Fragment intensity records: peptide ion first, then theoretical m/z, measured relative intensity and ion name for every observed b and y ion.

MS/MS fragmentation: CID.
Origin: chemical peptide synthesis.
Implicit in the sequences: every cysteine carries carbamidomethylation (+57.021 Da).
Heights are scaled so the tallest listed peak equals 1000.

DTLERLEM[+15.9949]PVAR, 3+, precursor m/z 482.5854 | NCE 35
173.116, int 1 = y3^2+;
175.119, int 5 = y1;
217.082, int 107 = b2;
221.642, int 53 = y4^2+;
246.156, int 17 = y2;
295.160, int 83 = y5^2+;
308.158, int 5 = b5^2+;
330.166, int 21 = b3;
345.224, int 22 = y3;
359.681, int 27 = y6^2+;
364.701, int 12 = b6^2+;
416.223, int 14 = y7^2+;
429.222, int 56 = b7^2+;
442.277, int 395 = y4;
459.209, int 24 = b4;
494.274, int 232 = y8^2+;
502.740, int 179 = b8^2+;
551.266, int 6 = b9^2+;
558.795, int 329 = y9^2+;
589.313, int 100 = y5;
600.800, int 15 = b10^2+;
615.310, int 1000 = b5;
615.337, int 1000 = y10^2+;
636.319, int 2 = b11^2+;
665.861, int 3 = y11^2+;
718.355, int 24 = y6;
728.394, int 19 = b6;
831.439, int 3 = y7;
857.436, int 28 = b7;
987.540, int 4 = y8;
1004.472, int 13 = b8;
1101.525, int 1 = b9

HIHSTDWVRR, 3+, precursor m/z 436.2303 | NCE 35
126.079, int 2 = b2^2+;
166.114, int 15 = y2^2+;
175.119, int 113 = y1;
194.608, int 3 = b3^2+;
238.124, int 5 = b4^2+;
251.150, int 245 = b2;
288.648, int 12 = b5^2+;
308.688, int 494 = y4^2+;
331.220, int 23 = y2;
346.162, int 34 = b6^2+;
366.201, int 32 = y5^2+;
388.209, int 30 = b3;
416.725, int 479 = y6^2+;
430.288, int 846 = y3;
439.201, int 10 = b7^2+;
460.241, int 156 = y7^2+;
475.241, int 16 = b4;
488.735, int 28 = b8^2+;
528.770, int 1000 = y8^2+;
566.786, int 196 = b9^2+;
576.289, int 73 = b5;
585.312, int 440 = y9^2+;
616.368, int 80 = y4;
691.316, int 100 = b6;
731.395, int 4 = y5;
832.442, int 7 = y6;
877.395, int 4 = b7;
919.474, int 2 = y7;
976.464, int 2 = b8

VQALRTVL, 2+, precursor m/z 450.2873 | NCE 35
132.102, int 18 = y1;
228.134, int 387 = b2;
231.170, int 13 = y2;
284.682, int 8 = b5^2+;
299.171, int 106 = b3;
301.205, int 2 = y5^2+;
332.218, int 11 = y3;
335.206, int 54 = b6^2+;
336.724, int 3 = y6^2+;
384.740, int 810 = b7^2+;
400.753, int 86 = y7^2+;
412.255, int 27 = b4;
488.319, int 67 = y4;
568.357, int 53 = b5;
601.403, int 156 = y5;
669.404, int 57 = b6;
672.440, int 1000 = y6;
768.473, int 146 = b7;
800.499, int 19 = y7

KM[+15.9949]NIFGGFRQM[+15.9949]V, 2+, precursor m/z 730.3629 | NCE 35
265.122, int 10 = y2;
276.138, int 20 = b2;
354.181, int 2 = b6^2+;
377.189, int 7 = y6^2+;
390.181, int 7 = b3;
393.180, int 14 = y3;
456.226, int 6 = b8^2+;
479.234, int 3 = y8^2+;
503.265, int 71 = b4;
534.276, int 5 = b9^2+;
535.776, int 4 = y9^2+;
549.281, int 68 = y4;
598.306, int 40 = b10^2+;
650.333, int 81 = b5;
666.315, int 1000 = y11^2+;
671.823, int 137 = b11^2+;
696.350, int 48 = y5;
707.354, int 50 = b6;
753.371, int 70 = y6;
764.376, int 18 = b7;
810.393, int 293 = y7;
911.444, int 39 = b8;
957.461, int 512 = y8;
1067.546, int 39 = b9;
1070.545, int 59 = y9;
1184.588, int 143 = y10;
1195.604, int 16 = b10;
1331.624, int 87 = y11;
1342.640, int 4 = b11

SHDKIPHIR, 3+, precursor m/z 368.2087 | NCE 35
113.053, int 2 = b2^2+;
175.119, int 77 = y1;
213.135, int 94 = y3^2+;
225.098, int 502 = b2;
261.661, int 797 = y4^2+;
288.203, int 172 = y2;
291.156, int 166 = b5^2+;
318.203, int 81 = y5^2+;
339.682, int 1000 = b6^2+;
340.125, int 353 = b3;
382.250, int 191 = y6^2+;
408.212, int 87 = b7^2+;
425.262, int 239 = y3;
439.764, int 442 = y7^2+;
464.754, int 42 = b8^2+;
468.220, int 153 = b4;
508.293, int 57 = y8^2+;
522.315, int 992 = y4;
581.304, int 141 = b5;
635.399, int 102 = y5;
678.357, int 1 = b6;
815.416, int 1 = b7

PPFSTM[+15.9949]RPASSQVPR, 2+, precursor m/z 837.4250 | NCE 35
272.172, int 438 = y2;
342.181, int 145 = b3;
371.240, int 288 = y3;
417.202, int 33 = b7^2+;
421.230, int 86 = y8^2+;
429.213, int 113 = b4;
465.729, int 9 = b8^2+;
499.281, int 202 = y9^2+;
499.299, int 202 = y4;
501.247, int 28 = b9^2+;
530.261, int 89 = b5;
544.763, int 283 = b10^2+;
572.798, int 161 = y10^2+;
586.331, int 316 = y5;
588.279, int 79 = b11^2+;
623.322, int 13 = y11^2+;
652.309, int 250 = b12^2+;
666.838, int 264 = y12^2+;
673.363, int 214 = y6;
677.296, int 152 = b6;
701.843, int 625 = b13^2+;
740.372, int 1000 = y13^2+;
744.400, int 388 = y7;
750.369, int 243 = b14^2+;
788.899, int 663 = y14^2+;
841.453, int 958 = y8;
930.450, int 91 = b8;
997.554, int 240 = y9;
1001.487, int 72 = b9;
1088.519, int 89 = b10;
1144.589, int 9 = y10;
1175.551, int 38 = b11;
1245.637, int 228 = y11;
1303.610, int 240 = b12;
1332.669, int 10 = y12;
1402.678, int 563 = b13;
1479.737, int 18 = y13;
1499.731, int 250 = b14;
1576.790, int 29 = y14

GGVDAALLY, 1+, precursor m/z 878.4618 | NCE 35
295.165, int 5 = y2;
329.146, int 13 = b4;
400.183, int 6 = b5;
408.249, int 5 = y3;
471.220, int 57 = b6;
479.286, int 8 = y4;
550.324, int 5 = y5;
584.304, int 372 = b7;
665.350, int 4 = y6;
697.388, int 1000 = b8;
764.419, int 3 = y7;
821.440, int 1 = y8

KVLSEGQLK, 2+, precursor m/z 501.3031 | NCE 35
147.113, int 11 = y1;
223.142, int 1 = y4^2+;
228.171, int 65 = b2;
260.197, int 28 = y2;
279.168, int 2 = b5^2+;
307.679, int 2 = b6^2+;
331.179, int 2 = y6^2+;
341.255, int 54 = b3;
387.721, int 5 = y7^2+;
388.255, int 9 = y3;
428.250, int 31 = b8^2+;
428.287, int 31 = b4;
437.256, int 9 = y8^2+;
445.277, int 119 = y4;
557.329, int 47 = b5;
574.320, int 69 = y5;
614.351, int 28 = b6;
661.352, int 343 = y6;
742.409, int 55 = b7;
774.436, int 1000 = y7;
855.493, int 125 = b8;
873.504, int 673 = y8

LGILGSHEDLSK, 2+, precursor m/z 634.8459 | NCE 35
171.113, int 1 = b2;
234.145, int 67 = y2;
284.197, int 190 = b3;
339.700, int 1 = b7^2+;
347.229, int 161 = y3;
364.682, int 7 = y6^2+;
397.281, int 58 = b4;
408.198, int 18 = y7^2+;
436.709, int 47 = y8^2+;
454.302, int 20 = b5;
462.256, int 62 = y4;
493.251, int 425 = y9^2+;
518.277, int 2 = b10^2+;
541.334, int 28 = b6;
549.793, int 267 = y10^2+;
561.793, int 9 = b11^2+;
578.304, int 256 = y11^2+;
591.298, int 100 = y5;
678.393, int 45 = b7;
728.357, int 168 = y6;
807.436, int 59 = b8;
815.389, int 231 = y7;
872.411, int 1000 = y8;
922.463, int 248 = b9;
985.495, int 301 = y9;
1035.547, int 126 = b10;
1098.579, int 17 = y10;
1122.579, int 114 = b11;
1155.600, int 4 = y11

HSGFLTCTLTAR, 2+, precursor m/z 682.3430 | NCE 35
225.098, int 216 = b2;
246.156, int 21 = y2;
282.120, int 22 = b3;
322.164, int 1 = b6^2+;
347.204, int 57 = y3;
402.179, int 7 = b7^2+;
429.188, int 113 = b4;
452.703, int 2 = b8^2+;
460.288, int 41 = y4;
468.253, int 10 = y8^2+;
509.245, int 8 = b9^2+;
542.272, int 201 = b5;
559.769, int 4 = b10^2+;
561.336, int 54 = y5;
570.298, int 5 = y10^2+;
595.287, int 20 = b11^2+;
613.814, int 28 = y11^2+;
643.320, int 75 = b6;
721.366, int 229 = y6;
803.350, int 27 = b7;
822.414, int 513 = y7;
904.398, int 20 = b8;
935.498, int 394 = y8;
1017.482, int 53 = b9;
1082.566, int 177 = y9;
1118.530, int 26 = b10;
1139.588, int 1000 = y10;
1189.567, int 33 = b11;
1226.620, int 442 = y11

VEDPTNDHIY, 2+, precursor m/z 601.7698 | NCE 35
182.081, int 20 = y1;
229.118, int 314 = b2;
295.165, int 22 = y2;
331.151, int 1 = y5^2+;
344.145, int 358 = b3;
381.674, int 8 = y6^2+;
430.201, int 75 = y7^2+;
432.224, int 50 = y3;
441.198, int 8 = b4;
454.691, int 27 = b8^2+;
487.714, int 407 = y8^2+;
511.233, int 231 = b9^2+;
542.246, int 20 = b5;
547.251, int 57 = y4;
552.236, int 54 = y9^2+;
656.289, int 31 = b6;
661.294, int 35 = y5;
762.342, int 40 = y6;
771.316, int 20 = b7;
859.394, int 706 = y7;
908.374, int 50 = b8;
974.421, int 1000 = y8;
1021.458, int 42 = b9;
1103.464, int 33 = y9